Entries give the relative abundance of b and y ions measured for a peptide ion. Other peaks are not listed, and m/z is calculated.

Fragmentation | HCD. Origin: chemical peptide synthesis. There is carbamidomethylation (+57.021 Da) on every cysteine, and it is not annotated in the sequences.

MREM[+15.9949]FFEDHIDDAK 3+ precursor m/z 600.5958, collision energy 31
147.113	390	y1+
218.150	999	y2+
333.177	80	y3+
349.677	140	y6++
407.190	110	y7++
448.204	70	y4+
545.246	50	y9++
561.288	200	y5+
564.227	130	b4+
620.250	210	b9++
676.792	20	b10++
698.347	110	y6+
711.295	230	b5+
734.305	130	b11++
791.819	729	b12++
813.374	100	y7+
827.337	110	b13++
858.364	100	b6+
942.416	80	y8+
987.406	70	b7+
1102.433	180	b8+

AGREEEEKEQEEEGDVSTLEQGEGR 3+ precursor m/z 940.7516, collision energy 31
129.066	30	b2+
175.119	190	y1+
232.140	200	y2+
285.167	90	b3+
418.204	280	y4+
529.741	220	b9++
543.252	150	b5+
546.263	420	y5+
593.770	150	b10++
658.292	130	b11++
672.295	320	b6+
675.306	410	y6+
722.813	120	b12++
787.334	160	b13++
788.390	250	y7+
801.337	659	b7+
815.845	110	b14++
873.358	619	b15++
889.437	430	y8+
922.893	100	b16++
929.432	470	b8+
966.409	50	b17++
976.469	999	y9+
1058.475	250	b9+
1075.538	559	y10+
1186.533	100	b10+
1190.565	220	y11+
1247.586	649	y12+
1315.576	60	b11+
1376.629	280	y13+
1505.671	160	y14+
1634.714	80	y15+

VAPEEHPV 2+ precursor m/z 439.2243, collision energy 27
171.113	120	b2+
215.139	80	y2+
352.198	10	y3+
354.172	999	y6++
389.690	40	y7++
481.241	30	y4+
610.283	50	y5+
707.336	320	y6+
778.373	30	y7+